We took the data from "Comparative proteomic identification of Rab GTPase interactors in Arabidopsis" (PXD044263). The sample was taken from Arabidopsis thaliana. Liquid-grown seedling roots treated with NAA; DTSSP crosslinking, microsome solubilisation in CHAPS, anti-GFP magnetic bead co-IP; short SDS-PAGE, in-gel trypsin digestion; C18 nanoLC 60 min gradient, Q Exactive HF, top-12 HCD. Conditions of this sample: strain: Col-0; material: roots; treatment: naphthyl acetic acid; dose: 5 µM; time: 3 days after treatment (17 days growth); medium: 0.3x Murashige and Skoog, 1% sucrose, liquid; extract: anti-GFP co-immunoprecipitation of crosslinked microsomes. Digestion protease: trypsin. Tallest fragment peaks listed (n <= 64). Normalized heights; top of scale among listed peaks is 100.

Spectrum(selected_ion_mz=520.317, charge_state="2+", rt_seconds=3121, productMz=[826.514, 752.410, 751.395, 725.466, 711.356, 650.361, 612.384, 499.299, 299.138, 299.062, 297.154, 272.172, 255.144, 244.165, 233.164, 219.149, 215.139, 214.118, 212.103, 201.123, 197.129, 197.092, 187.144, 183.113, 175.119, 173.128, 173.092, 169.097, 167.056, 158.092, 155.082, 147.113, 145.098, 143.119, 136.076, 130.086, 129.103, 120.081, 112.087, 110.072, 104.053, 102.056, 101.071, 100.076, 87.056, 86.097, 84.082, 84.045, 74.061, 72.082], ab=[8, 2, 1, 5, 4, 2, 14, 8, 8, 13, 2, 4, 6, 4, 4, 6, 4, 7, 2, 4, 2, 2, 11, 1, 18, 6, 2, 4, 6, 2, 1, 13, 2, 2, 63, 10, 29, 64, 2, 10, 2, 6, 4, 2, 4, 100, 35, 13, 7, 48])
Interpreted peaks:
ion	m/z
imm. V	72.082
imm. T	74.061
imm. L/I	86.097
imm. N	87.056
imm. R-NH3	112.087
y1-NH3+	158.092
y1+	175.119
b2-NH3+	197.092
b2+	214.118
y2-NH3+	255.144
y2+	272.172
b3-H2O+	297.154
y4+	499.299
y5+	612.384
y6+	725.466
y7+	826.514
Sequences that fit:
1. VNTLLNLPR [almost certain, 99%]
Molecular formula: C46H82N14O13; Calculated mass: 1038.6186 Da; Share of listed intensity explained: 41%; Measured neutral mass: 1038.619 Da